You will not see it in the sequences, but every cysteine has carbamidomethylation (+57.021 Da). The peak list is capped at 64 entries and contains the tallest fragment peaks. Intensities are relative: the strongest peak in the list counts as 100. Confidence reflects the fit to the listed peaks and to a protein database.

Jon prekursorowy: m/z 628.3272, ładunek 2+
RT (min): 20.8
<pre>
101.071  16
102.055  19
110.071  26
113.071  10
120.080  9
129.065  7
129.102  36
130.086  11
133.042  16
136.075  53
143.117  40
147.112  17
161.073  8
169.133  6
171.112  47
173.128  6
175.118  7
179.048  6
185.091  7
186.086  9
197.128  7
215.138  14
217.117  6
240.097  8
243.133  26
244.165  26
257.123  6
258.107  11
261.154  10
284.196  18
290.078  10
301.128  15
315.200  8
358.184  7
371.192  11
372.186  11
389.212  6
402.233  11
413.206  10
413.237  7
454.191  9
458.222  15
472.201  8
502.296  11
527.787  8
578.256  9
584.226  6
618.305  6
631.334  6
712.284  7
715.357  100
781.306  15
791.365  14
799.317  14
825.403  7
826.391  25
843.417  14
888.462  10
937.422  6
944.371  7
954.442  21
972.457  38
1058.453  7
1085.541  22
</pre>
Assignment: AVIEQPSESAPK
Estimated probability: 0.99
Mods: none; Theoretical neutral mass: 1254.6456 Da; Error: -4.6 ppm; Explained intensity: 61%; Cleavages seen: 9 of 11; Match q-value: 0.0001; Residues whose order the peaks leave open: A1-V2, S7-E8
Peak labels:
ion	m/z
Imm-Q	101.07
Imm-E	102.06
y1-H2O	129.10
y1-NH3	130.09
a2	143.12
y1	147.11
b2	171.11
internal PS	185.09
internal IE-CO	215.14
internal EQ-H2O	240.10
internal IE	243.13
y2	244.17
internal EQ	258.11
b3	284.20
y3	315.20
y7^2	358.18
internal IEQ	371.19
y4	402.23
y8-H2O^2	413.21
b4	413.24
internal PSESA	472.20
y6	618.31
y7	715.36
y8-H2O	825.40
y8-NH3	826.39
y8	843.42
y9-H2O	954.44
y9	972.46
y10	1085.54

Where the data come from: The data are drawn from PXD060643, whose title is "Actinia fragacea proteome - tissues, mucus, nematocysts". The biological source of the sample is Actinia fragacea. The sample: extract: SDT buffer protein extract, trypsin digest. Proteins were cut into peptides with trypsin. Fragment spectra were generated by HCD and measured on Q Exactive HF.